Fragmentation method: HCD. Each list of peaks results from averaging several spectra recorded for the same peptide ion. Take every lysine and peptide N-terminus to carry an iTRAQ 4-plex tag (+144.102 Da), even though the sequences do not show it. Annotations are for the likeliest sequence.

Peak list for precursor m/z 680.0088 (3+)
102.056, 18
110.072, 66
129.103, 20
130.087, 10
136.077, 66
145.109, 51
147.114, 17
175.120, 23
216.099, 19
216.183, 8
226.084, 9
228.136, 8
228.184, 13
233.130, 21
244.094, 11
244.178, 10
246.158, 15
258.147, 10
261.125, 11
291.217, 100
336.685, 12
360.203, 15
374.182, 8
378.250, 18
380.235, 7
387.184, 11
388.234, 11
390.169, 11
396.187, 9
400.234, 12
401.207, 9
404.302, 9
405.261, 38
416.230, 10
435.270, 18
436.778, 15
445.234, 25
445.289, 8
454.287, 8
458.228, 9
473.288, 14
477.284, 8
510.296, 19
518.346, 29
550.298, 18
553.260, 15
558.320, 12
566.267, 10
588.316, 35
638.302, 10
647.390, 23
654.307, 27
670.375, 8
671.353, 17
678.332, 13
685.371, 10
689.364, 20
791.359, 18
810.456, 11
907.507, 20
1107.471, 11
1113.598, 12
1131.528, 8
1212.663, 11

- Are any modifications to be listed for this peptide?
  Nope.

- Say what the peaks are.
  291.217 (y1), 405.261 (y2), 518.346 (y3), 647.390 (y4), 810.456 (y5), 907.507 (y6), 445.234 (b2), 558.320 (b3), 336.685 (b4 2+), 401.207 (b5 2+), 458.228 (b6 2+), 1131.528 (b8), 566.267 (b8 2+), 388.234 (y2-NH3), 390.169 (internal-PYE), 102.056 (immonium E), 110.072 (immonium H), 136.077 (immonium Y), 145.109 (tag ion)

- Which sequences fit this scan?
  {"YHINENTDPYEINK": 0.99}